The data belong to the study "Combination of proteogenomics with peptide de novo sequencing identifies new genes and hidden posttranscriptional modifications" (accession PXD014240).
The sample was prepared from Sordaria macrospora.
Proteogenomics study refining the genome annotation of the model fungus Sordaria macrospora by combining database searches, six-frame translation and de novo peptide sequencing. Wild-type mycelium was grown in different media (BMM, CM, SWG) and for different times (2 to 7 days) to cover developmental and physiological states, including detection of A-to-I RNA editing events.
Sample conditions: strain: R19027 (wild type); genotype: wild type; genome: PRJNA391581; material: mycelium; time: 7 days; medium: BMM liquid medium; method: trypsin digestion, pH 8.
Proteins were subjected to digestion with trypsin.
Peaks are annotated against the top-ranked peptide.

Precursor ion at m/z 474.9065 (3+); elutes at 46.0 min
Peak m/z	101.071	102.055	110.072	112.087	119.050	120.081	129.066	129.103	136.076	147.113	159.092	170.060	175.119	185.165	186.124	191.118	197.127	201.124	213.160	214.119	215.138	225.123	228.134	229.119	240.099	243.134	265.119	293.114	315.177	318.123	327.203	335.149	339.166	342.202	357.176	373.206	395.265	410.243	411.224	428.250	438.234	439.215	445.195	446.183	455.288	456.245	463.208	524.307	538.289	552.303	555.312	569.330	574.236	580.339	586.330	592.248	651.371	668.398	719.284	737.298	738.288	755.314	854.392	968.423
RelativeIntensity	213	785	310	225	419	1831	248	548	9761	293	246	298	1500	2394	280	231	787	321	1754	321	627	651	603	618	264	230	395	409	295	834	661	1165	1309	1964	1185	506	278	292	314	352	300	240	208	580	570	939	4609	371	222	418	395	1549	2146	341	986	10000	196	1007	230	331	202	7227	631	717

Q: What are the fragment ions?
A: y_1 +R at 175.12 | y_2 +C(cam) at 335.15 | y_3 +Q at 463.21 | y_4 +E at 592.25 | y_5 +Y at 755.31 | y_7 +NV at 968.42 | b_2 +LV at 213.16 | b_3 +E at 342.20 | b_4 +L at 455.29 | b_5 +N at 569.33 | b_6 +V at 668.40 | y_2-NH3 at 318.12 | y_3-H2O at 445.20 | y_3-NH3 at 446.18 | y_4-H2O at 574.24 | y_5-H2O at 737.30 | y_5-NH3 at 738.29 | b_5-NH3 at 552.30 | b_6-NH3 at 651.37 | a_2 at 185.17 | NV-CO internal at 186.12 | VE-CO internal at 201.12 | NV internal at 214.12 | EL-CO internal at 215.14 | EL-H2O internal at 225.12 | LN internal at 228.13 | VE internal at 229.12 | EL internal at 243.13 | YE-CO internal at 265.12 | YE internal at 293.11 | LNV internal at 327.20 | ELN-H2O internal at 339.17 | ELN internal at 357.18 | VELN internal at 456.25 | Q immonium at 101.07 | E immonium at 102.06 | R-NH3 immonium at 112.09 | Y immonium at 136.08

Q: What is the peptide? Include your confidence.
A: LVELNVYEQC(cam)R 0.99

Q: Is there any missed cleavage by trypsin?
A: Missed sites: 0.

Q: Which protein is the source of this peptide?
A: Carbonic anhydrase (cas2, C1L336), residues 220 to 230.

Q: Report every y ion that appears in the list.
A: y1, y2, y3, y4, y5 and y7.

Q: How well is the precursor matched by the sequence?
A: Since the calculated m/z is 474.9064, the error works out to +0.3 ppm.